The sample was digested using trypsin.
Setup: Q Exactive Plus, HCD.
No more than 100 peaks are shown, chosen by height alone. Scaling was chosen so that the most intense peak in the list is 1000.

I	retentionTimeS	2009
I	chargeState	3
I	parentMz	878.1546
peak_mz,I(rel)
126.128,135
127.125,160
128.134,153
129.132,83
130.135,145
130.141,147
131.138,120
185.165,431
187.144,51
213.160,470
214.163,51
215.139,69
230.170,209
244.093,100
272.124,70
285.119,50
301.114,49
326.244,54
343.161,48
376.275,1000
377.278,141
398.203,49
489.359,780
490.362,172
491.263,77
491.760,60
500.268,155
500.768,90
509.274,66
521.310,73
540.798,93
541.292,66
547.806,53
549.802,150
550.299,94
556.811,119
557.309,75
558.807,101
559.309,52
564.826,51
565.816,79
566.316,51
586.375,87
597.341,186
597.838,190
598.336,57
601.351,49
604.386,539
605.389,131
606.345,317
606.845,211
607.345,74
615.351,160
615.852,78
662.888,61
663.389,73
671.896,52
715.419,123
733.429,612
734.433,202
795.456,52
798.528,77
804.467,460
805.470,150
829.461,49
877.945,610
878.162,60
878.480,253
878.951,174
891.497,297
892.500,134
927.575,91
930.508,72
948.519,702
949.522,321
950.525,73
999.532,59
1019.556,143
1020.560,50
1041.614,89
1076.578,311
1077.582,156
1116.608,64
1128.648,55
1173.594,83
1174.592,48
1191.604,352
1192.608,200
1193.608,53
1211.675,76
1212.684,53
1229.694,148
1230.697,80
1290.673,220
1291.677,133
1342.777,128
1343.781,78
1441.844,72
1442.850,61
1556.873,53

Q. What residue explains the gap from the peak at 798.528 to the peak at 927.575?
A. A gap of 129.047 fits glutamate (E), residue mass 129.043.

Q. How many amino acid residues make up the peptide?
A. Number of residues: 21.

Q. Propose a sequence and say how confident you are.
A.
1. IVIDK[TMT6plex]ENSTIVDGAGSAEDIK[TMT6plex] | secure

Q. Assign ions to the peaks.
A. 376.275 -> y1; 489.359 -> y2; 948.519 -> y7; 733.429 -> y4; 604.386 -> y3; 213.160 -> b2; 804.467 -> y5; 185.165 -> a2; 1191.604 -> y10; 949.522 -> y7 iso1; 606.345 -> b9-18^2+; 1076.578 -> y9; 891.497 -> y6; 1290.673 -> y11; 606.845 -> b9-18^2+ iso1; 230.170 -> tag ion; 734.433 -> y4 iso1; 1192.608 -> y10 iso1; 490.362 -> y2 iso1; 127.125 -> reporter; 615.351 -> b9^2+; 1077.582 -> y9 iso1; 128.134 -> reporter; 805.470 -> y5 iso1; 1229.694 -> b9; 130.141 -> reporter; 130.135 -> reporter; 1019.556 -> y8; 377.278 -> y1 iso1; 126.128 -> reporter; 892.500 -> y6 iso1; 1291.677 -> y11 iso1; 605.389 -> y3 iso1; 1342.777 -> b10; 715.419 -> y4-18; 131.138 -> reporter; 244.093 -> internal-EN; 927.575 -> b6; 1041.614 -> b7; 586.375 -> y3-18; 129.132 -> reporter; 1173.594 -> y10-18; 1230.697 -> b9 iso1; 615.852 -> b9^2+ iso1; 1343.781 -> b10 iso1; 798.528 -> b5; 1211.675 -> b9-18; 607.345 -> b9-18^2+ iso2; 663.389 -> b10-18^2+ iso1; 521.310 -> b7^2+; 950.525 -> y7 iso2; 1441.844 -> b11; 930.508 -> y7-18; 272.124 -> internal-VDG; 215.139 -> internal-TI; 662.888 -> b10-18^2+; 1442.850 -> b11 iso1; 1128.648 -> b8; 326.244 -> b3; 1212.684 -> b9-18 iso1; 1193.608 -> y10 iso2; 1556.873 -> b12; 671.896 -> b10^2+; 187.144 -> internal-TI-28; 214.163 -> b2 iso1; 564.826 -> b8^2+; 1020.560 -> y8 iso1; 301.114 -> internal-DGAG; 601.351 -> internal-K[TMT6plex]EN; 1174.592 -> y10-18 iso1; 343.161 -> internal-VDGA